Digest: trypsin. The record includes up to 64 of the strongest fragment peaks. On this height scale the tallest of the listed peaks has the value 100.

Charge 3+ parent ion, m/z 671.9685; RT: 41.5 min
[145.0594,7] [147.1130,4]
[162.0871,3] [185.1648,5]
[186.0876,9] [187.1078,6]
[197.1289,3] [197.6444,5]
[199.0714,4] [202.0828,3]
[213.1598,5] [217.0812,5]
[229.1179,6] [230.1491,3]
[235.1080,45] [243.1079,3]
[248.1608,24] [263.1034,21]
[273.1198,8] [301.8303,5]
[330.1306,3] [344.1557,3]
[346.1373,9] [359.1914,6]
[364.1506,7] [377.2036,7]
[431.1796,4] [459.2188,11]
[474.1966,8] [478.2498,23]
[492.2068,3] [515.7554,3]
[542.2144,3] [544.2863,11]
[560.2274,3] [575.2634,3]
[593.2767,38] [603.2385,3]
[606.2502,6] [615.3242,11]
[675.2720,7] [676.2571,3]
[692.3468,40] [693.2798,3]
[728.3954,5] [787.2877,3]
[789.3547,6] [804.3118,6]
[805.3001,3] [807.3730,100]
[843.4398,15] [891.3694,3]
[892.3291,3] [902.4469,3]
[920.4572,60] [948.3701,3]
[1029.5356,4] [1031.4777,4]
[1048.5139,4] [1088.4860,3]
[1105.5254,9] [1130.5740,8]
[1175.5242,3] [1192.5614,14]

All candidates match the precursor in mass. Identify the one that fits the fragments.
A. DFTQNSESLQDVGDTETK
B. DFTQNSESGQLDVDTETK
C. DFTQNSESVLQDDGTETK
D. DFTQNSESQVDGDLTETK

Choice B (DFTQNSESGQLDVDTETK). Count the b and y ions that match: 12 for A, 16 for B, 11 for C and 11 for D.

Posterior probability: 0.99
What each peak is: 145.0594 (int SG) | 147.1130 (y_1) | 186.0876 (int GQ) | 199.0714 (int SE-H2O) | 202.0828 (int NS) | 217.0812 (int SE) | 229.1179 (int LD) | 230.1491 (y_2-H2O) | 235.1080 (a_2) | 243.1079 (int QN) | 248.1608 (y_2) | 263.1034 (b_2) | 273.1198 (int SGQ) | 330.1306 (int DVD) | 344.1557 (int TQN) | 346.1373 (b_3-H2O) | 359.1914 (y_3-H2O) | 364.1506 (b_3) | 377.2036 (y_3) | 431.1796 (int DVDT) | 474.1966 (b_4-H2O) | 478.2498 (y_4) | 492.2068 (b_4) | 515.7554 (y_9-H2O++) | 575.2634 (y_5-H2O) | 593.2767 (y_5) | 606.2502 (b_5) | 675.2720 (b_6-H2O) | 676.2571 (b_6-NH3) | 692.3468 (y_6) | 693.2798 (b_6) | 789.3547 (y_7-H2O) | 804.3118 (b_7-H2O) | 805.3001 (b_7-NH3) | 807.3730 (y_7) | 892.3291 (b_8-NH3) | 902.4469 (y_8-H2O) | 920.4572 (y_8) | 948.3701 (b_9-H2O) | 1031.4777 (y_9-NH3) | 1048.5139 (y_9) | 1105.5254 (y_10) | 1192.5614 (y_11)